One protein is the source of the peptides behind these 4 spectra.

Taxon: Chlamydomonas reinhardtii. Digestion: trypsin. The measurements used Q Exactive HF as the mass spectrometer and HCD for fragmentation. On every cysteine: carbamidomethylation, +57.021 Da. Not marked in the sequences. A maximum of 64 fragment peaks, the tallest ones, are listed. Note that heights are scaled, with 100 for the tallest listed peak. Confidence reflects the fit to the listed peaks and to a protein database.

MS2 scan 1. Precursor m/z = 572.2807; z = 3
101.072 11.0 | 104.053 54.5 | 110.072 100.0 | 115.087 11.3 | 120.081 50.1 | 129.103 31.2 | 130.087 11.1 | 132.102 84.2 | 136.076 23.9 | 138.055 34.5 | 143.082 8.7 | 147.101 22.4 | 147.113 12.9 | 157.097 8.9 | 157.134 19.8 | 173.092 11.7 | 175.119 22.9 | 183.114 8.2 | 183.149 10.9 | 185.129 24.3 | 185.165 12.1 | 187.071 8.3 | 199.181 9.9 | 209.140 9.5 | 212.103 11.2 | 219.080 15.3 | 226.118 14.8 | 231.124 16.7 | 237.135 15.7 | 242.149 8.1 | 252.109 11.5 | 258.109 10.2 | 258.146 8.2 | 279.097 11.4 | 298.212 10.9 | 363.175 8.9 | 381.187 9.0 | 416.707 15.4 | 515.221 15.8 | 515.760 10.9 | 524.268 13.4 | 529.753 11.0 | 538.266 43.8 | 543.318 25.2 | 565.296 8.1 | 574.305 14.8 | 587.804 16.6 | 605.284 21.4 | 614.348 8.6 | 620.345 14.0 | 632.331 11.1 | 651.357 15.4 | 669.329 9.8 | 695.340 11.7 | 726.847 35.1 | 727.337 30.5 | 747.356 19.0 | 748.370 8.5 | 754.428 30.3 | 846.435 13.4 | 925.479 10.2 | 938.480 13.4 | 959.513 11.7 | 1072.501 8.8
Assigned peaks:
| m/z | ion |
|---|---|
| 132.102 | y1 |
| 381.187 | b3 |
| 938.480 | b8 |
| 538.266 | b9^2 |
| 587.804 | b10^2 |
| 669.329 | b11^2 |
| 726.847 | b12^2 |
| 727.337 | y12-18^2 |
| 226.118 | b2-18 |
| 363.175 | b3-18 |
| 529.753 | b9-17^2 |
| 515.221 | int HVYD |
| 101.072 | imm. Q |
| 104.053 | imm. M |
| 110.072 | imm. H |
| 136.076 | imm. Y |
Candidate peptides: {"DKHNTTLQHVYDML": "99%"}

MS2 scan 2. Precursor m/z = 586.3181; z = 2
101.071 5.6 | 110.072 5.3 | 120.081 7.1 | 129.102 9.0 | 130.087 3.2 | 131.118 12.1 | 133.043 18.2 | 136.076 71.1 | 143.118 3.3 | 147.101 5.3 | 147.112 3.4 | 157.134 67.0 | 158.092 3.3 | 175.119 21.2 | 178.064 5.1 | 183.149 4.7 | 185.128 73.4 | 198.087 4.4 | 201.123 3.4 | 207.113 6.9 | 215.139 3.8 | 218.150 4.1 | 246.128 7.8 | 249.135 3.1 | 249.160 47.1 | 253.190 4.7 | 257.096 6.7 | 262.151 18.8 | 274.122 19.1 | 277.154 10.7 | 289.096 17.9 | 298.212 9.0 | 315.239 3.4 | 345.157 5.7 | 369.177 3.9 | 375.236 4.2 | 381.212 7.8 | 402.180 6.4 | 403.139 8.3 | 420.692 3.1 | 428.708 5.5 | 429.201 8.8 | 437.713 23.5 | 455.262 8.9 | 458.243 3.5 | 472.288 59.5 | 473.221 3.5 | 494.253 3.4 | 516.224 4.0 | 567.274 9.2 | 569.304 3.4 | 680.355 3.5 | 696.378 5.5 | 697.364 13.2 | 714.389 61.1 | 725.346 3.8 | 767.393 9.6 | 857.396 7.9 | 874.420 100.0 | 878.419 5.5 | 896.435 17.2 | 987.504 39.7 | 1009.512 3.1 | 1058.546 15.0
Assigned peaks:
| m/z | ion |
|---|---|
| 175.119 | y1 |
| 262.151 | y2 |
| 375.236 | y3 |
| 472.288 | y4 |
| 714.389 | y6 |
| 874.420 | y7 |
| 437.713 | y7^2 |
| 987.504 | y8 |
| 494.253 | y8^2 |
| 1058.546 | y9 |
| 185.128 | b2 |
| 298.212 | b3 |
| 458.243 | b4 |
| 158.092 | y1-17 |
| 455.262 | y4-17 |
| 569.304 | y5-17 |
| 696.378 | y6-18 |
| 697.364 | y6-17 |
| 857.396 | y7-17 |
| 428.708 | y7-18^2 |
| 429.201 | y7-17^2 |
| 157.134 | a2 |
| 201.123 | int LS |
| 246.128 | int IC-28 |
| 274.122 | int IC |
| 289.096 | int CQ |
| 345.157 | int AIC |
| 402.180 | int ICQ |
| 403.139 | int CQN |
| 473.221 | int AICQ |
| 516.224 | int ICQN |
| 101.071 | imm. Q |
| 133.043 | imm. C(cam) |
Candidate peptides: {"LAICQNPLSR": "99%"}

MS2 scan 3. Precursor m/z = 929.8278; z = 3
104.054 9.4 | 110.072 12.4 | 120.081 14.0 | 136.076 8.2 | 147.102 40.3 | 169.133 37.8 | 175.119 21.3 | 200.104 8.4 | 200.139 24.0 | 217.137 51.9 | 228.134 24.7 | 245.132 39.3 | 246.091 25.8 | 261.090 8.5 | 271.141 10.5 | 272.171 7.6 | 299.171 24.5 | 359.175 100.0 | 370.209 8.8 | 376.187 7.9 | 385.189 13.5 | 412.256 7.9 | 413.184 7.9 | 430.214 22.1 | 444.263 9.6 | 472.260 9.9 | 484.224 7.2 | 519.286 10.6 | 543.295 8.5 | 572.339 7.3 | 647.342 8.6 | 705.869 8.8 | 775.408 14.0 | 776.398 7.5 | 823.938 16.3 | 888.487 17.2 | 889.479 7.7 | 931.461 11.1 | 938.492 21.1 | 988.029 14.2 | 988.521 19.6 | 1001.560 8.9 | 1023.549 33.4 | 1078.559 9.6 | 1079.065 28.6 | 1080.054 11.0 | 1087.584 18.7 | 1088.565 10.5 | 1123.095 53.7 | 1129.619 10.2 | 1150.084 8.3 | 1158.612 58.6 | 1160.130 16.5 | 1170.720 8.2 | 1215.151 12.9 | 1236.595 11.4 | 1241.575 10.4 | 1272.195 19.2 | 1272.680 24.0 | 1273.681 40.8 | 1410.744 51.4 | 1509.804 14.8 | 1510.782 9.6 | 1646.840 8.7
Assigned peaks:
| m/z | ion |
|---|---|
| 175.119 | y1 |
| 519.286 | y5 |
| 647.342 | y6 |
| 775.408 | y7 |
| 888.487 | y8 |
| 1001.560 | y9 |
| 1129.619 | y11 |
| 1273.681 | y13 |
| 1410.744 | y14 |
| 705.869 | y14^2 |
| 1509.804 | y15 |
| 823.938 | y16^2 |
| 938.492 | y18^2 |
| 988.029 | y19^2 |
| 1023.549 | y20^2 |
| 1087.584 | y21^2 |
| 1123.095 | y22^2 |
| 1158.612 | y23^2 |
| 1215.151 | y24^2 |
| 1272.195 | y25^2 |
| 245.132 | b2 |
| 359.175 | b3 |
| 472.260 | b4 |
| 543.295 | b5 |
| 1078.559 | y21-18^2 |
| 1079.065 | y21-17^2 |
| 1150.084 | y23-17^2 |
| 217.137 | a2 |
| 444.263 | a4 |
| 200.104 | int AQ |
| 200.139 | int NL-28 |
| 228.134 | int NL |
| 246.091 | int MN |
| 271.141 | int AAQ |
| 299.171 | int NLA |
| 370.209 | int LQQ |
| 430.214 | int MNLA |
| 104.054 | imm. M |
| 110.072 | imm. H |
Candidate peptides: {"IMNLAAQAVTQHVHGSGALLQQTGSVR": "99%"}

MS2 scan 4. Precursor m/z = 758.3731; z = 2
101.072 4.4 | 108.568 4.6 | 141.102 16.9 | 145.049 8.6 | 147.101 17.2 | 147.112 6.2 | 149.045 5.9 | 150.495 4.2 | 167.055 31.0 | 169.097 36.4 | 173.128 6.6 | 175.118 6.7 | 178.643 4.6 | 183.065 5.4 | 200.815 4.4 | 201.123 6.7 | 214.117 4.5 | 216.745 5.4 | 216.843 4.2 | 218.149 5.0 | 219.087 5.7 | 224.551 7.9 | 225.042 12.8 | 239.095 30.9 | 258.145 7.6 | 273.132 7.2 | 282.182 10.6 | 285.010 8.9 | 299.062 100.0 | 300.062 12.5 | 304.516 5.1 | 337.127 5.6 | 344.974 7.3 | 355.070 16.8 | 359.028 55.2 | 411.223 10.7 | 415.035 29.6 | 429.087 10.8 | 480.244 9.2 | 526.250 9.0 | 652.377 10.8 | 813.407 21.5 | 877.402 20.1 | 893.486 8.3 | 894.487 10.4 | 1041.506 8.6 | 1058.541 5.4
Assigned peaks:
| m/z | ion |
|---|---|
| 147.112 | y1 |
| 218.149 | y2 |
| 877.402 | y9 |
| 169.097 | b2 |
| 282.182 | b3 |
| 411.223 | b4 |
| 526.250 | b5 |
| 201.123 | y2-17 |
| 813.407 | y9-64 |
| 141.102 | a2 |
Candidate peptides: {"PALEDLPGM(+15.99)SAEAAK": "85%", "PALEDLP(+15.99)GMSAEAAK": "10%"}

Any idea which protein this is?
Flagellar associated protein (CHLRE_14g614850v5, A0A2K3CXH6).